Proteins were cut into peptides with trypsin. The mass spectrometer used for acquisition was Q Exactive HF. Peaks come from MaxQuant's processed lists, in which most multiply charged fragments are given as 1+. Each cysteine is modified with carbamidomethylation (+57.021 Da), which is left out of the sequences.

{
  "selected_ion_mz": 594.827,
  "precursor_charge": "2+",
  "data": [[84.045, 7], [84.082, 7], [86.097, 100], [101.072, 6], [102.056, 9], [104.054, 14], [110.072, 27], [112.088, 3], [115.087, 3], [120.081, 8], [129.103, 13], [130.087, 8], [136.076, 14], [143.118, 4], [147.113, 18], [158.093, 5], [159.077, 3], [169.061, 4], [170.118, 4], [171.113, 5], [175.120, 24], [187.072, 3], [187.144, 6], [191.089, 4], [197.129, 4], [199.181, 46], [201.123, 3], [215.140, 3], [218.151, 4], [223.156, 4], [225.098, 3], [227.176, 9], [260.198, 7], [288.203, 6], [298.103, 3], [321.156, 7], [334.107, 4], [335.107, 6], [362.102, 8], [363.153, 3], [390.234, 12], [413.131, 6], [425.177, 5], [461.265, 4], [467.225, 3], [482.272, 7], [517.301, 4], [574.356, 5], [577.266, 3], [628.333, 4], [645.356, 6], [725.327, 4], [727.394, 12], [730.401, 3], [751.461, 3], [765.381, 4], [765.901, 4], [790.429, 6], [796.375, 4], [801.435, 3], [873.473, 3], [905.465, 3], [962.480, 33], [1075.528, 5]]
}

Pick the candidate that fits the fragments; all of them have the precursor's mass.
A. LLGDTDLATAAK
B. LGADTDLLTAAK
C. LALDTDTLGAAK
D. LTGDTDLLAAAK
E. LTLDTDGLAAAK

A fits best. Tally of matched b and y ions: 9 for A, 4 for B, 2 for C, 3 for D and 4 for E.

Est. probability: 99%
Marked peaks: 147.113 is y1; 218.151 is y2; 390.234 is y4; 461.265 is y5; 574.356 is y6; 790.429 is y8; 905.465 is y9; 962.480 is y10; 227.176 is b2; 129.103 is y1-H2O; 130.087 is y1-NH3; 201.123 is y2-NH3; 199.181 is a2; 143.118 is internal LG-CO; 171.113 is internal LG; 84.082 is K-NH3 immonium; 86.097 is L/I immonium